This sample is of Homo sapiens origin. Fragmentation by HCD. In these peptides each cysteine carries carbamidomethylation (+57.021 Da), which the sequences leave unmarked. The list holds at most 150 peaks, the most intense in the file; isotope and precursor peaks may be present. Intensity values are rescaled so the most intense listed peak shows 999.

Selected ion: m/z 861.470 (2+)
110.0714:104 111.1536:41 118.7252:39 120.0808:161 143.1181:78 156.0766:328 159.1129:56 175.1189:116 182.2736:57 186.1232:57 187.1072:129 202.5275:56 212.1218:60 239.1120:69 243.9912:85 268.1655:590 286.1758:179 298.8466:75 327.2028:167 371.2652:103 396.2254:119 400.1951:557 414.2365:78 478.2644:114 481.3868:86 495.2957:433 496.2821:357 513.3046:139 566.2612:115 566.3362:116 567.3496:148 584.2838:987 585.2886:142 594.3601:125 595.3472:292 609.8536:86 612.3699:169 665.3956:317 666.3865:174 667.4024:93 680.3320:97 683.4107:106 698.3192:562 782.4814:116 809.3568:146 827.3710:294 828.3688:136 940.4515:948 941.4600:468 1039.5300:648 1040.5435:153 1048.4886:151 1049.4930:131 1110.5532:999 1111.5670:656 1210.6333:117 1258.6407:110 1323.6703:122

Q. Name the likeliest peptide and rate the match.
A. VSVLNVAVLENPSPFH
How sure: 90%

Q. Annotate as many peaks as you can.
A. y1 at 156.08, y3 at 400.20, y5 at 584.28, y6 at 698.32, y7 at 827.37, y8 at 940.45, y9 at 1039.53, y10 at 1110.55, y12 at 1323.67, b2 at 187.11, b3 at 286.18, b5 at 513.30, b6 at 612.37, b7 at 683.41, b8 at 782.48, y5-H2O at 566.26, y7-H2O at 809.36, b3-H2O at 268.17, b5-H2O at 495.30, b5-NH3 at 496.28, b6-H2O at 594.36, b6-NH3 at 595.35, b7-H2O at 665.40, b7-NH3 at 666.39, a2 at 159.11, internal VLN at 327.20, internal SVLN at 414.24, H immonium at 110.07, F immonium at 120.08, y5 13C at 585.29, y7 13C at 828.37, y8 13C at 941.46